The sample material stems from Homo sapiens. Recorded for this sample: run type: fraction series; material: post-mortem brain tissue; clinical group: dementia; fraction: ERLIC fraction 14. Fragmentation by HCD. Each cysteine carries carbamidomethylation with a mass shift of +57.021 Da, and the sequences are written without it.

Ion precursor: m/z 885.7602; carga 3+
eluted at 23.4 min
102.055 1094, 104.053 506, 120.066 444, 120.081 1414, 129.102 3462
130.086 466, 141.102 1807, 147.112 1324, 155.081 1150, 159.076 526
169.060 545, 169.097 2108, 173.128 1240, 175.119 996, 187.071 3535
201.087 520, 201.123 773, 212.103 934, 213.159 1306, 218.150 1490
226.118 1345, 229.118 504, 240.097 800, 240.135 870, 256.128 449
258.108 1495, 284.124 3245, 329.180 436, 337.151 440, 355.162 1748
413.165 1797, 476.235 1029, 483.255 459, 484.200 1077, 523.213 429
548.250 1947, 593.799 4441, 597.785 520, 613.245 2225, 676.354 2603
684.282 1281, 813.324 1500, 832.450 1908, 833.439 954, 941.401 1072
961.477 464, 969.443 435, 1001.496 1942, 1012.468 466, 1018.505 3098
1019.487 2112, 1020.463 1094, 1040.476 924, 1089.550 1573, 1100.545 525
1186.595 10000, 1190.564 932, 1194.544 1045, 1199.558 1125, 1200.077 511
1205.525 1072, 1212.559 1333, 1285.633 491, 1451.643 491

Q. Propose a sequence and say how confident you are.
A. EGAPGEEAEAEKATVPAGEGVSLEEAK (confidence 0.99)

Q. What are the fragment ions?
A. {"147.112": "y1", "218.150": "y2", "476.235": "y4", "676.354": "y6", "832.450": "y8", "961.477": "y9", "1018.505": "y10", "1089.550": "y11", "1186.595": "y12", "593.799": "y12²⁺", "187.071": "b2", "258.108": "b3", "355.162": "b4", "129.102": "y1-H2O", "130.086": "y1-NH3", "201.123": "y2-NH3", "329.180": "y3-H2O", "1190.564": "y24-H2O²⁺", "169.060": "b2-H2O", "240.097": "b3-H2O", "337.151": "b4-H2O", "523.213": "b6-H2O", "102.055": "a1", "159.076": "a2", "141.102": "internal AP-CO", "155.081": "internal PG", "169.097": "internal AP", "201.087": "internal EA", "226.118": "internal GAP", "284.124": "internal PGE", "413.165": "internal PGEE", "484.200": "internal PGEEA", "613.245": "internal PGEEAE"}

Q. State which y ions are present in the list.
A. y1, y2, y4, y6, y8, y9, y10, y11 and y12.

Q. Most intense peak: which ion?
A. m/z 1186.595 is y12: the last 12 residues (PAGEGVSLEEAK), charge 1+.

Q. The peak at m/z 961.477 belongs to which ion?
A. Ion y9 is the peak at m/z 961.477: the last 9 residues (EGVSLEEAK), charge 1+.

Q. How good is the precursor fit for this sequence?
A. Calculation gives m/z 885.7592, hence an error of +1.1 ppm.